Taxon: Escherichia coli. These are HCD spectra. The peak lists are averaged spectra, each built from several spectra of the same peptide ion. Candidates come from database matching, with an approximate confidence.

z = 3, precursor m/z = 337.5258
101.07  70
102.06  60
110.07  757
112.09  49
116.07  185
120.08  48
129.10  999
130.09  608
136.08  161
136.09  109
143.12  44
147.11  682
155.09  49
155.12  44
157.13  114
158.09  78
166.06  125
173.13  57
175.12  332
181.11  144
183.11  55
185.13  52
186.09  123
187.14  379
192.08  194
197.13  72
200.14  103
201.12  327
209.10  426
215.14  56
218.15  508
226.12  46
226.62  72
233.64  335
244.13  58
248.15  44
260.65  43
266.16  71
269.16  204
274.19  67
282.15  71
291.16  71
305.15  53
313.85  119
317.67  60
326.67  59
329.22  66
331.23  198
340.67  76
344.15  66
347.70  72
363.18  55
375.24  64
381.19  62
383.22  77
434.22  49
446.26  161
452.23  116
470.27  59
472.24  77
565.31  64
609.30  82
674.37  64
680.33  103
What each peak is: 147.11 is y1, 218.15 is y2, 331.23 is y3, 446.26 is y4, 674.37 is y6, 470.27 is y8++, 313.85 is y8+++, 209.10 is b2, 452.23 is b4, 226.62 is b4++, 565.31 is b5, 680.33 is b6, 340.67 is b6++, 129.10 is y1-H2O, 130.09 is y1-NH3, 200.14 is y2-H2O, 201.12 is y2-NH3, 434.22 is b4-H2O, 181.11 is a2, 157.13 is internal-LA-CO, 185.13 is internal-LA, 244.13 is internal-KD, 266.16 is internal-HK, 344.15 is internal-DLD, 381.19 is internal-HKD, 472.24 is internal-KDLD, 110.07 is immonium H
Best hit: AHKDLDLAK
Certainty: very strong
Competing matches: none close
Molecular formula: C44H75N13O14 | Monoisotopic mass: 1009.5556 Da | Protein: ATP synthase subunit b (atpF, P0ABA0) | Species: Escherichia coli | Residues whose order the peaks leave open: none